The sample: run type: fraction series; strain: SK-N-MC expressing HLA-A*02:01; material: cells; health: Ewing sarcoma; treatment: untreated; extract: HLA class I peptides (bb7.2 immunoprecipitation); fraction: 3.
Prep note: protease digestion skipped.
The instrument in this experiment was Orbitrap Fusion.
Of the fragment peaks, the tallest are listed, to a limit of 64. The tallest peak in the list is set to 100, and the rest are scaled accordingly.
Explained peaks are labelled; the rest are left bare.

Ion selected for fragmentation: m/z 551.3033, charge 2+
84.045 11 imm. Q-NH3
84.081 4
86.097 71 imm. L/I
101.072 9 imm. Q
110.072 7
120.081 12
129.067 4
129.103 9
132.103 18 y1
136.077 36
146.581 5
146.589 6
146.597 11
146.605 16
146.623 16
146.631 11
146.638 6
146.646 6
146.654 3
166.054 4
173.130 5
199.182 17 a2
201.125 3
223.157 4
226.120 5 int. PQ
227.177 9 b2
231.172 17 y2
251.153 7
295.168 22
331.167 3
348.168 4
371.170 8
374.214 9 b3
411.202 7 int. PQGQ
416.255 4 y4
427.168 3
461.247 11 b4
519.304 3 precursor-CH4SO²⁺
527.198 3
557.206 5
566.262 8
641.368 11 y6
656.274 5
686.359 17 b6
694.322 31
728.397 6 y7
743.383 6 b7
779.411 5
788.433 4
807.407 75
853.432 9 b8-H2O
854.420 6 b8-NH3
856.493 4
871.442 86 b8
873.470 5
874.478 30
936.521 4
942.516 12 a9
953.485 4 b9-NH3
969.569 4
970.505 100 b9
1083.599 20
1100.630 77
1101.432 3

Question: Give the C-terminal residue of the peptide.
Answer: Leucine or isoleucine [L/I].

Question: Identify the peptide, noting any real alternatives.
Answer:
1. LLM(ox)SPQGQVL, almost certain

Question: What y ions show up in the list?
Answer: y1, y2, y4, y6 and y7.

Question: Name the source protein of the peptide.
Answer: AP-2 complex subunit mu (AP2M1, Q96CW1), residues 183 to 192.